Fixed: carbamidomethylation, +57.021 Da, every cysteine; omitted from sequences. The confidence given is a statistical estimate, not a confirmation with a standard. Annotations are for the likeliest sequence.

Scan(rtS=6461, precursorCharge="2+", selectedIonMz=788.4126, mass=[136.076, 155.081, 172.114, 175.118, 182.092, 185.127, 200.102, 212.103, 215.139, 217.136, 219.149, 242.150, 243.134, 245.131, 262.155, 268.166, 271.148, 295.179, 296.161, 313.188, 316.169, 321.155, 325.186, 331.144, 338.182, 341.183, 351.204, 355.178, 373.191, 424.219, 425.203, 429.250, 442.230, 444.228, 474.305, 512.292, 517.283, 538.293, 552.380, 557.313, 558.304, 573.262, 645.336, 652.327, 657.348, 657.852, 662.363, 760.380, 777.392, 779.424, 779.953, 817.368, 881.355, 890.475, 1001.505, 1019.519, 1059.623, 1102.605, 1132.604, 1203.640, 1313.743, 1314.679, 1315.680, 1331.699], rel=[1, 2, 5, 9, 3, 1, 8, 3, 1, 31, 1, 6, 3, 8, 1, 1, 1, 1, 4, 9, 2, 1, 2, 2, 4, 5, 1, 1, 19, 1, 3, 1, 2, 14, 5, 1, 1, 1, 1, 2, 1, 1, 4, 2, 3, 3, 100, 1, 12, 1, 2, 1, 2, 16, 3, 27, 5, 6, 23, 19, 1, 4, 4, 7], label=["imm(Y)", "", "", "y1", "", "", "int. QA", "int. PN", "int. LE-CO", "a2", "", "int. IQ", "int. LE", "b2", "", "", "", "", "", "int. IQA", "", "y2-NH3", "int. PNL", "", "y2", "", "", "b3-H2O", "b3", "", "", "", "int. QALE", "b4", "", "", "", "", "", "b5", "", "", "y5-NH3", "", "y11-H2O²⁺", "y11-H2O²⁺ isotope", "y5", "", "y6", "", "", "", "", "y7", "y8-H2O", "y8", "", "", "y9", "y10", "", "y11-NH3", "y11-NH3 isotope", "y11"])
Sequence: MIQALELDPNLYR
Match confidence: 0.99
PTMs: none | Error: -1.3 ppm | Explained intensity: 83% | Protein match: Myosin-14 (MYH14, Q7Z406) | Species: Homo sapiens | Residues the ladder does not order: M1-I2, P9-L11

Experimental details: Organism of origin: Homo sapiens. The sample was digested using trypsin. The experiment used Orbitrap Fusion Lumos as its mass spectrometer.